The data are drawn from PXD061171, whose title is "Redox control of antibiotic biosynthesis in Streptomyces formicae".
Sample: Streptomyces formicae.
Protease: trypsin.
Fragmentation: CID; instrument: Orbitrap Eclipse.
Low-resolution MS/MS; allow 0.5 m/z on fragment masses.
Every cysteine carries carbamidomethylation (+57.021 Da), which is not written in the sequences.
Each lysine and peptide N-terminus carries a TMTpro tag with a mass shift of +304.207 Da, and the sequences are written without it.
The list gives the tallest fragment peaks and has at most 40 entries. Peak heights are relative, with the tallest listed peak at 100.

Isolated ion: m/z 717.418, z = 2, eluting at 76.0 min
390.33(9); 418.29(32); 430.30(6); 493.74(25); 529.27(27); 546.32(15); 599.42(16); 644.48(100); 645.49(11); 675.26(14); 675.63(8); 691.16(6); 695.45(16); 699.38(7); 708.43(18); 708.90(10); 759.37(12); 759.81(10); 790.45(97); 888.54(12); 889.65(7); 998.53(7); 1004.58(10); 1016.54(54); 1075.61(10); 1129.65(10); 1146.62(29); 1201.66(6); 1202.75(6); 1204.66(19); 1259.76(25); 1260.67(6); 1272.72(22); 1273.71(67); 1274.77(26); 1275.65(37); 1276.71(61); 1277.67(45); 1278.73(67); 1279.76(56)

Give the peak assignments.
y4 = 430.30; y6 +LT = 644.48; y7 +D = 759.37; y8 +E = 888.54; y9 +Q = 1016.54; b1 +L = 418.29; b2 +Q = 546.32; b3 +E = 675.26; b4 +D = 790.45; b6 +LT = 1004.58; b7 +A = 1075.61; b8 +A = 1146.62; b9 +I = 1259.76; y9-18 = 998.53; b2-17 = 529.27; b8-17 = 1129.65; a1 = 390.33; precursor-18(2+) = 708.43; y6+i = 645.49; y8+i = 889.65; b9+i = 1260.67

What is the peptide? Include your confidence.
LQEDLTAAIR, confident

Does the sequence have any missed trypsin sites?
Missed cleavages: none.

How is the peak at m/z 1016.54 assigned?
Ion y9 is the peak at m/z 1016.54: the last 9 residues (QEDLTAAIR), charge 1+.

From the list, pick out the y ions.
y4, y6, y7, y8 and y9.